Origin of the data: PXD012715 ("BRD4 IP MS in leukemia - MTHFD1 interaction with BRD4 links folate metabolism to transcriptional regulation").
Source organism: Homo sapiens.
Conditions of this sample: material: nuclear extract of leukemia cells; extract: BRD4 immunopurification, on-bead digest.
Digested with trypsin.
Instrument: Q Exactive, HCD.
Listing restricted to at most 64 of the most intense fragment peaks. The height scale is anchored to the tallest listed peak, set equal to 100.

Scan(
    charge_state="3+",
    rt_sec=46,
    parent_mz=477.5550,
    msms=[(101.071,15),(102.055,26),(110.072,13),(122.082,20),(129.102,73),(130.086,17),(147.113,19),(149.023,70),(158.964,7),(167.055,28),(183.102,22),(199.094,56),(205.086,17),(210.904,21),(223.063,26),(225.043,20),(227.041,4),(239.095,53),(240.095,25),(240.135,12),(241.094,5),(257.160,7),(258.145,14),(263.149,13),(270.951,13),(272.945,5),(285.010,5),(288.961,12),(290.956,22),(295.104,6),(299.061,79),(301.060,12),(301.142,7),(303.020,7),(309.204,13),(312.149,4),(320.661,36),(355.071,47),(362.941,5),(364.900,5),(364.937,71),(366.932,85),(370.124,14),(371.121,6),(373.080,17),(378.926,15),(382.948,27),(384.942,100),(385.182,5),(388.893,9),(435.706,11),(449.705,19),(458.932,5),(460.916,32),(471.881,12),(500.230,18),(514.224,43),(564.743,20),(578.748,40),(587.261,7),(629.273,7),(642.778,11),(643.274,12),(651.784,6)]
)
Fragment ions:
y1 147.11
b4++ 263.15
b5++ 320.66
b6++ 385.18
b7++ 449.71
b8++ 514.22
b9++ 578.75
b10++ 642.78
y1-H2O 129.10
y1-NH3 130.09
y2-H2O 257.16
y2-NH3 258.15
b5-NH3++ 312.15
prec-NH3+++ 471.88
immonium Q 101.07
immonium E 102.06
b10++ isotope 643.27
Candidate peptides:
#1 RPRDDEEEEQK 99%
Protein match: Beta-catenin-like protein 1 (CTNNBL1, Q8WYA6); Location: 17-27; Measured neutral mass: 1429.643 Da; Residues whose order the peaks leave open: R1-D4